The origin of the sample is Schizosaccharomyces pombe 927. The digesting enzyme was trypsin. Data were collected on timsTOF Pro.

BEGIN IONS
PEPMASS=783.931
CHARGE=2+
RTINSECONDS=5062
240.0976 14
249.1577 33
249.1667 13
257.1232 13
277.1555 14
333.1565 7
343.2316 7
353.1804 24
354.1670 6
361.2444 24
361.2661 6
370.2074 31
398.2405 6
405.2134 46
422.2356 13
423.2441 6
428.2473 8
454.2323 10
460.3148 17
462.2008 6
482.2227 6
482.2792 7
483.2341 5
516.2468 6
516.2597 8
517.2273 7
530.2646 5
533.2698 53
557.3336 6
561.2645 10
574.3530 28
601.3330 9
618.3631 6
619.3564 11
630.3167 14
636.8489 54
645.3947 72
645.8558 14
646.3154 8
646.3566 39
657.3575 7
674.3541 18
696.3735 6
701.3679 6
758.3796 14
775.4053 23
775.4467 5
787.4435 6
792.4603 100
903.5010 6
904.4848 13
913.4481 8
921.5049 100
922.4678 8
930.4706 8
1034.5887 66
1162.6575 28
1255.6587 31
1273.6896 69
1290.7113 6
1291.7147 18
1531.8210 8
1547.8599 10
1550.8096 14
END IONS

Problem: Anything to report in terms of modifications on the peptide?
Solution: No, none.

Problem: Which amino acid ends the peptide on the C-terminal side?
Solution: Lysine, K.

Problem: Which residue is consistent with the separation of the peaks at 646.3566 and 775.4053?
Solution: For a gap of 129.0487, the match is glutamate (E), with residue mass 129.0426.

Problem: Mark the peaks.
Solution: 361.2444: y3; 460.3148: y4; 574.3530: y5; 645.3947: y6; 792.4603: y7; 921.5049: y8; 1034.5887: y9; 1162.6575: y10; 1290.7113: y11; 645.8558: y11^2; 277.1555: b2; 405.2134: b3; 533.2698: b4; 646.3566: b5; 775.4053: b6; 922.4678: b7; 343.2316: y3-H2O; 557.3336: y5-NH3; 903.5010: y8-H2O; 904.4848: y8-NH3; 1273.6896: y11-NH3; 636.8489: y11-H2O^2; 516.2468: b4-NH3; 758.3796: b6-NH3; 249.1577: a2; 618.3631: a5; 257.1232: int. QQ; 333.1565: int. FAN; 370.2074: int. LQQ; 398.2405: int. ANVL; 428.2473: int. NVLT; 462.2008: int. EFAN

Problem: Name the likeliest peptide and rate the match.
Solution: YLQQLEFANVLTK
Probability: 0.99
Could also be: none in contention

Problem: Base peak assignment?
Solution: m/z 921.5049 represents y8, namely the last 8 residues (EFANVLTK), charge 1+.

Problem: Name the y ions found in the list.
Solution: y3, y4, y5, y6, y7, y8, y9, y10 and y11.